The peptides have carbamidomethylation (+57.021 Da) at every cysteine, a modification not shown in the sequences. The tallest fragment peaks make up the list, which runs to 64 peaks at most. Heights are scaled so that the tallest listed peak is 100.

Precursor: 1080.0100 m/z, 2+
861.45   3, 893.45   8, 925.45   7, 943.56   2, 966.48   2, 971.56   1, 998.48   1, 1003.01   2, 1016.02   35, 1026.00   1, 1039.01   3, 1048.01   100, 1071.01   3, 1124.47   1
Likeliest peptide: VTSETVVRVPM[+15.9949]M[+15.9949]SREDQY
Chance of being right: 60%
Not ruled out: none in contention
Observed mass: 2158.005 Da
Interpreted peaks: prec-CH4SO++ = 1048.01 | b16++ = 925.45 | prec-H2O++ = 1071.01 | a9+ = 943.56 | b9+ = 971.56 | y9-CH4SO+ = 1124.47

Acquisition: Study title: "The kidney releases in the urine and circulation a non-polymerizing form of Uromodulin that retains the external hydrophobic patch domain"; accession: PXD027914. Material from Homo sapiens was analysed. Sample details: method: Orbitrap Fusion Lumos, chymotrypsin digest, EThcD. Proteins were digested with chymotrypsin. For these spectra the fragmentation method was HCD.